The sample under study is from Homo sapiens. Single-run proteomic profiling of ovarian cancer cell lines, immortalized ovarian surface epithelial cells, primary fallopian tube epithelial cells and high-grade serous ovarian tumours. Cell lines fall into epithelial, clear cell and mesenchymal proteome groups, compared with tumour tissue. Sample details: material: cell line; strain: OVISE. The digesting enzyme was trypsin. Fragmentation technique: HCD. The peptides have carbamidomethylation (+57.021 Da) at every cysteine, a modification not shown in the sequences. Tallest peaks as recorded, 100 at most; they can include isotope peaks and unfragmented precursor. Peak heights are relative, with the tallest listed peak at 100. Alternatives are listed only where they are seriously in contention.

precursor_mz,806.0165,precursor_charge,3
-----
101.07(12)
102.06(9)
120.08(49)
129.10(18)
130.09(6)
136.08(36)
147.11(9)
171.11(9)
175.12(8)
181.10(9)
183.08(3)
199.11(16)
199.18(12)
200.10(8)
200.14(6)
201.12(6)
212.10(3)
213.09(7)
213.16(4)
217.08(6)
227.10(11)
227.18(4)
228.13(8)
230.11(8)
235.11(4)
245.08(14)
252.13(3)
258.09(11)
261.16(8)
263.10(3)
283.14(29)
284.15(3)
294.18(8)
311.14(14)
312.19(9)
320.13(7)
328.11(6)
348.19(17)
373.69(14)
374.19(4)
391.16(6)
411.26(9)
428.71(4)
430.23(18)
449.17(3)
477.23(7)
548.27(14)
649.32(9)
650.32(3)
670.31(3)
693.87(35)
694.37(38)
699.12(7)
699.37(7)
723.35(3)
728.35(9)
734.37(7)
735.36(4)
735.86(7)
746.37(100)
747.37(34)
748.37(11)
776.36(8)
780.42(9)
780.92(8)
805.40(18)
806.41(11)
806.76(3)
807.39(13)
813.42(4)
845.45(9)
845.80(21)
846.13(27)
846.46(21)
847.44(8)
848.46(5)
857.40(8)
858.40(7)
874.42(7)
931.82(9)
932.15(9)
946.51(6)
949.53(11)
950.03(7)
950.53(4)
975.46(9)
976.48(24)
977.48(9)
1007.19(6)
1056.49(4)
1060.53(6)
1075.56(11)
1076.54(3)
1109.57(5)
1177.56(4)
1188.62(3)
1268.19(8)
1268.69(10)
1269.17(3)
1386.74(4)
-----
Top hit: FYFN[+0.9840]GEYAGFDETQPTAESGGK
ID confidence: 99%
Modifications: deamidation on N4
Formula: C109H146N24O39
Precursor mass error: +4.0 ppm
Share of listed intensity explained: 41%
Cleavages seen: 8 of 21
Organism: Homo sapiens
Measured neutral mass: 2415.028 Da
Explained peaks:
101.07	imm(Q)
102.06	imm(E)
120.08	imm(F)
129.10	y1-H2O
130.09	y1-NH3
136.08	imm(Y)
147.11	y1
230.11	y5-H2O^2
261.16	y3
283.14	a2
284.15	a2 iso1
311.14	b2
320.13	int. FN[+0.9840]G
348.19	y4
373.69	y8^2
374.19	y8^2 iso1
391.16	int. AGFD
428.71	y9-H2O^2
449.17	int. FN[+0.9840]GE
477.23	y5
548.27	y6
649.32	y7
650.32	y7 iso1
728.35	y8-H2O
746.37	y8
747.37	y8 iso1
857.40	y9-NH3
858.40	y9-NH3 iso1